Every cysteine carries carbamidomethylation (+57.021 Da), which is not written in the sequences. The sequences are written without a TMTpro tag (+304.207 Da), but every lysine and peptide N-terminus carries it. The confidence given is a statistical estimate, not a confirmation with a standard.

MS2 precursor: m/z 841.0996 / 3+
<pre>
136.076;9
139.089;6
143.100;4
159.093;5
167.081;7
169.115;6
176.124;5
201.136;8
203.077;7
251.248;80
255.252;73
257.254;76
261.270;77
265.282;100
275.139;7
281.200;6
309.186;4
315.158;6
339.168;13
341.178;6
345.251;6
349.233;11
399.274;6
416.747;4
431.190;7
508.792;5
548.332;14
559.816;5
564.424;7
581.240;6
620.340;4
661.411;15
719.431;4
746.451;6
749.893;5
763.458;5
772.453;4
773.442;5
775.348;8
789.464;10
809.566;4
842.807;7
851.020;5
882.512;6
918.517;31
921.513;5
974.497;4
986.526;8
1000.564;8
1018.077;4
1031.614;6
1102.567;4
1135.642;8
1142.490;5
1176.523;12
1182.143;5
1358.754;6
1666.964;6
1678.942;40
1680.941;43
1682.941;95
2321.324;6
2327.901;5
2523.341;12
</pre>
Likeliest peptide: ATALQEISQVCQLCQQSPR
Match confidence: fairly confident
Monoisotopic mass: 2520.2749 Da; Mass error: +0.8 ppm; Backbone bonds with an ion: 7 of 18; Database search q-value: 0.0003; Neutral mass: 2520.277 Da
Peak identities: 918.517 [b6], 661.411 [b4], 548.332 [b3], 1176.523 [y9], 789.464 [b5], 775.348 [y6], 1031.614 [b7], 772.453 [b5-NH3]

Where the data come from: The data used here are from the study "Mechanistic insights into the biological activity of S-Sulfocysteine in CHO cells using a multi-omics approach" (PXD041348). Sample organism: Cricetulus griseus. Sample details: run type: fraction series; strain: CHO-K1 GS; material: cells; extract: tryptic peptides, high pH reversed-phase fraction; fraction: fraction 3. Digestion was done with trypsin. Acquisition was done on timsTOF Pro.